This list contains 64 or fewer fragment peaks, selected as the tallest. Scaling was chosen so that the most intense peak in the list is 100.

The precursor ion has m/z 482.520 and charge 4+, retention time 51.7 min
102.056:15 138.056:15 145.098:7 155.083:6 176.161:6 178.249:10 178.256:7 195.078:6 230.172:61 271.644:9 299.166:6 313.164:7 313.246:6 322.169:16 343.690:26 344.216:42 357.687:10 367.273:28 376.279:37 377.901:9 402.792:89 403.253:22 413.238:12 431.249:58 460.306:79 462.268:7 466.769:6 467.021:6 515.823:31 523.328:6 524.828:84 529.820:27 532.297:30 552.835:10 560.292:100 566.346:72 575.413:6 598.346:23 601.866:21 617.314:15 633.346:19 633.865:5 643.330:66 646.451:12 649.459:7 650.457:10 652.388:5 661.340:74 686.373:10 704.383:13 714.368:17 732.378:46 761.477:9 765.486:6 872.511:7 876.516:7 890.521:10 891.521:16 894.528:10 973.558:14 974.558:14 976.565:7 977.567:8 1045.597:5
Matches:
* [+229.1629]-NSETAM[+15.9949]EDAK[+229.1629]K[+229.1629] - confident
Mods: a TMT 6/10/11-plex tag on the N-terminus, oxidation on M6, a TMT 6/10/11-plex tag on K10 and a TMT 6/10/11-plex tag on K11 | Chemical formula: C72[13C]12H142N17[15N]3O28S | Theoretical neutral mass: 1926.0337 Da | Share of listed intensity explained: 73% | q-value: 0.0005 | Species: Desulfitobacterium hafniense | Specificity: one end was not made by the enzyme | Stretches of unproven order: none
Annotation: y1 +K[+229.1629] = 376.28; y2²⁺ +K[+229.1629] = 367.27; y3²⁺ +A = 402.79; y4²⁺ +D = 460.31; y5²⁺ +E = 524.83; y6²⁺ +M[+15.9949] = 598.35; y7²⁺ +A = 633.87; b1 +[+229.1629]-N = 344.22; b2 +S = 431.25; b3 +E = 560.29; b4 +T = 661.34; b5 +A = 732.38; y5-H2O²⁺ = 515.82; y6-CH4SO²⁺ = 566.35; y7-CH4SO²⁺ = 601.87; b2-H2O = 413.24; b4-H2O = 643.33; b5-H2O = 714.37; a2 = 403.25; a3 = 532.30; a4 = 633.35; a5 = 704.38; imm E = 102.06; cleaved tag = 230.17

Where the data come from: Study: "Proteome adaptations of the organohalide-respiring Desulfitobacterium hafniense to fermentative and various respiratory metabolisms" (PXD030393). Taxon: Desulfitobacterium hafniense DCB-2. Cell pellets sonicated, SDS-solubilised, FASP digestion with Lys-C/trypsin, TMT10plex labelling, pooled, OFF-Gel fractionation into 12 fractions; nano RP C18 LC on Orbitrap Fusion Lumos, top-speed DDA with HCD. Conditions of this sample: strain: DCB-2; material: cells; extract: OFF-Gel peptide fraction; fraction: 03. Digestion enzyme: trypsin. Instrument = Orbitrap Fusion Lumos; fragmentation = HCD.